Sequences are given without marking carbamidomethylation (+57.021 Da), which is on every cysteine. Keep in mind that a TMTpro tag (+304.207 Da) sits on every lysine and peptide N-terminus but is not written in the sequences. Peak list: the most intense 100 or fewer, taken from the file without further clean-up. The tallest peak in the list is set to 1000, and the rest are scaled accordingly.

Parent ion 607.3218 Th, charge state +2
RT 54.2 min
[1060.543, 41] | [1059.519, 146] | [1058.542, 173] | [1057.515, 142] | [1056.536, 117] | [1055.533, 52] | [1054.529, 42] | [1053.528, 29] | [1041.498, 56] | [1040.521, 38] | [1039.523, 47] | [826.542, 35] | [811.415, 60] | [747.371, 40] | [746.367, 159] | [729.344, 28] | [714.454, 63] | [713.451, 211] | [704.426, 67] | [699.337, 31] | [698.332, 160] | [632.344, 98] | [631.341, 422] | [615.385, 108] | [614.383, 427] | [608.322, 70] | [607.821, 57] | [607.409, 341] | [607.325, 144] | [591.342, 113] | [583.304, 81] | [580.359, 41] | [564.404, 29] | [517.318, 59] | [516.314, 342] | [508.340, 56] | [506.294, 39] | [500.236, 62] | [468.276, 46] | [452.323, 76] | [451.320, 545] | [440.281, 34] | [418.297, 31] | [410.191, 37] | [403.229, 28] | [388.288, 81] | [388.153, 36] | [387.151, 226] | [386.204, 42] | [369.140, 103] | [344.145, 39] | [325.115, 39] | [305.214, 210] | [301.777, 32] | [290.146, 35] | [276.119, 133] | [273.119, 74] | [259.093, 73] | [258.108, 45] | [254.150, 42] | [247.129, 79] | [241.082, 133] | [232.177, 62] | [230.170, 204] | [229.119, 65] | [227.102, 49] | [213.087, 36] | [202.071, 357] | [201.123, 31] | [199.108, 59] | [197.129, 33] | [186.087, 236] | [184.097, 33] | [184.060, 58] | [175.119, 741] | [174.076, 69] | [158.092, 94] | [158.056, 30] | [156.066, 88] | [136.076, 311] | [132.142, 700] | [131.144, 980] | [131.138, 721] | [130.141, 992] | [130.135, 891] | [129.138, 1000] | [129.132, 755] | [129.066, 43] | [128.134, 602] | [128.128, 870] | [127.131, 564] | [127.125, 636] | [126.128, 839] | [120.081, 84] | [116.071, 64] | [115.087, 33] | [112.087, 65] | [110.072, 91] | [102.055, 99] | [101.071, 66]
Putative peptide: YDDLDLR
Reliability: 35%
Other possibilities: YDLDLDR [25%]; YDLDDLR [10%]
The order of two neighbouring residues is in doubt.
Neutral mass: 1212.629 Da
Peak labels (best match): 112.09 = imm(R-NH3); 126.13 = reporter ion; 127.13 = reporter ion; 127.13 = reporter ion; 128.13 = reporter ion; 128.13 = reporter ion; 129.13 = reporter ion; 129.14 = reporter ion; 130.14 = reporter ion; 130.14 = reporter ion; 131.14 = reporter ion; 131.14 = reporter ion; 132.14 = reporter ion; 136.08 = imm(Y); 158.09 = y1-NH3; 175.12 = y1; 305.21 = intact tag; 344.15 = internal-DDL; 386.20 = y3-NH3; 403.23 = y3; 440.28 = a1; 468.28 = b1; 516.31 = y4; 517.32 = y4 isotope; 583.30 = b2; 607.33 = precursor++; 631.34 = y5; 632.34 = y5 isotope; 698.33 = b3; 699.34 = b3 isotope; 729.34 = y6-NH3; 746.37 = y6; 747.37 = y6 isotope; 811.42 = b4; 1039.52 = b6; 1040.52 = b6 isotope

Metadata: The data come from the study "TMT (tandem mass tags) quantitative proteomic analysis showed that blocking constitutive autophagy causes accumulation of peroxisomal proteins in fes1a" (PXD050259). The biological source of the sample is Arabidopsis thaliana. Conditions of this sample: material: seedlings; medium: MS solid medium. For digestion, trypsin was used. Fragmentation was carried out by HCD, with Q Exactive HF as the instrument.